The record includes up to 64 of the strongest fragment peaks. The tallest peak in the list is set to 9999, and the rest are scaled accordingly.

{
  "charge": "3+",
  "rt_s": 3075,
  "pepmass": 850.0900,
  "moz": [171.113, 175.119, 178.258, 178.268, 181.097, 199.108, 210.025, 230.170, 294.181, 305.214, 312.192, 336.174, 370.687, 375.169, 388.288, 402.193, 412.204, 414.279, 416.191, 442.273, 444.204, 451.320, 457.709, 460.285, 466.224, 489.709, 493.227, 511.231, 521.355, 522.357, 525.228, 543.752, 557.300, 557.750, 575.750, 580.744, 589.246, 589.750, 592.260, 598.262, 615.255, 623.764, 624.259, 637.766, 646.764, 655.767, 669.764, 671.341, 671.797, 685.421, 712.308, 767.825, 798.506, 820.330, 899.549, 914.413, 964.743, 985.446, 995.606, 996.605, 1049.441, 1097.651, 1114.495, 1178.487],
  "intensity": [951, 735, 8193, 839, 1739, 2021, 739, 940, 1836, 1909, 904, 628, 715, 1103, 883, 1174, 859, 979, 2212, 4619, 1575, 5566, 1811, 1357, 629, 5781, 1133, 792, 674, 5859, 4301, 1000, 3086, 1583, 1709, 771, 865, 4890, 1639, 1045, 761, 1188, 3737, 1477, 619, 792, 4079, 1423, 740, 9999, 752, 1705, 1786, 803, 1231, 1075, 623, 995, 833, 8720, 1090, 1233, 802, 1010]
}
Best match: (+304.21)-HN(+0.98)NC(+57.02)M(+15.99)AEC(+57.02)LTPTIYAK(+304.21) (probable, 95%) / (+304.21)-HNN(+0.98)C(+57.02)M(+15.99)AEC(+57.02)LTPTIYAK(+304.21) (unlikely, 5%)
Same sequence; the site is what is uncertain.
Formula: C96[13C]14H176N24[15N]4O34S3 | Cleavages seen: 15 of 15 | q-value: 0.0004 | Source protein: Creatine kinase S-type, mitochondrial (Ckmt2, Q6P8J7) | Location: 60-75 | Residues the ladder does not order: none
Fragment assignments, assuming the first: 171.11 is internal-TP-CO, 181.10 is internal-TP-H2O, 199.11 is internal-TP, 294.18 is internal-LTP-H2O, 305.21 is tag ion, 312.19 is internal-LTP, 336.17 is b3++, 375.17 is internal-C(+57.02)LT, 414.28 is a1, 416.19 is b4++, 442.27 is b1, 451.32 is y1, 489.71 is b5++, 522.36 is y2, 525.23 is b6++, 557.30 is b2, 580.74 is b7-H2O++, 589.75 is b7++, 669.76 is b8++, 671.34 is b3, 685.42 is y3, 767.83 is b10-H2O++, 798.51 is y4, 899.55 is y5, 914.41 is b5-CH4SO, 985.45 is b6-CH4SO, 996.61 is y6, 1049.44 is b6, 1097.65 is y7, 1114.50 is b7-CH4SO, 1178.49 is b7

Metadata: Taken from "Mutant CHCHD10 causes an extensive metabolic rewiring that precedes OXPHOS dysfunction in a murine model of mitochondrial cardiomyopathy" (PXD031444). The material is from Mus musculus. The digest was prepared with trypsin. MS/MS on Orbitrap Fusion Lumos, fragmentation by HCD.